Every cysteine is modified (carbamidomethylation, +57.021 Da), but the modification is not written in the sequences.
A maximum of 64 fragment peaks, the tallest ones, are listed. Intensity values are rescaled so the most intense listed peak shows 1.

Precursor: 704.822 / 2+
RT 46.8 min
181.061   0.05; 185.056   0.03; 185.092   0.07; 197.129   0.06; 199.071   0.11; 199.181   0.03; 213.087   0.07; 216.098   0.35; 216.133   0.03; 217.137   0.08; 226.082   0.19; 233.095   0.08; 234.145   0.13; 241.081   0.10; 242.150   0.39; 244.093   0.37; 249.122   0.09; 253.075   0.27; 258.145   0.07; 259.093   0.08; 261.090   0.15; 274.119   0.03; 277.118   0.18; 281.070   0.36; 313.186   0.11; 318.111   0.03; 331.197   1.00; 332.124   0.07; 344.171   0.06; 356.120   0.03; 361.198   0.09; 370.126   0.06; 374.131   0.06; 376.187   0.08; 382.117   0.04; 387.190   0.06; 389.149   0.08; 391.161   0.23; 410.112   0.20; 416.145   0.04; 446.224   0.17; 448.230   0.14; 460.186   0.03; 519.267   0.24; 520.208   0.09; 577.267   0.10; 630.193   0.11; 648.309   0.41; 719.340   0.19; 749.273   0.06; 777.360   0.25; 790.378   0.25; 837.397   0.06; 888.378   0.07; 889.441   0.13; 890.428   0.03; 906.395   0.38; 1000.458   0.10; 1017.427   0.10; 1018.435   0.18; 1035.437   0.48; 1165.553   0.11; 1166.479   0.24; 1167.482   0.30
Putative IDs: {"NEFEVAAAMDPSK": "confident, 99%"}
Mods: none | Molecular formula: C60H93N15O22S | Calculated mass: 1407.6340 Da | Explained intensity: 50% | Residues the ladder does not order: N1-E2, S12-K13
Peak labels: 185.092: internal PS | 213.087: internal DP | 216.098: a2 | 216.133: y2-H2O | 226.082: b2-H2O | 234.145: y2 | 242.150: internal VAA | 244.093: b2 | 249.122: internal EF-CO | 277.118: internal EF | 313.186: y3-H2O | 318.111: internal AMD | 331.197: y3 | 374.131: b3-NH3 | 376.187: internal FEV | 389.149: internal AAMD | 391.161: b3 | 446.224: y4 | 520.208: b4 | 577.267: y5 | 648.309: y6 | 719.340: y7 | 790.378: y8 | 889.441: y9 | 1165.553: y11

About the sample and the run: Sample from Leishmania mexicana MHOM/GT/2001/U1103. Sample details: strain: MHOM/GT/2001/U1103 Cas9 T7; material: flagellar skeletons (axonemes) of promastigotes; genotype: parental (Cas9 T7); extract: detergent- and salt-insoluble flagellar skeleton fraction. The peptides come from proteins digested with trypsin. For these measurements the instrument was Q Exactive and fragmentation was done by HCD.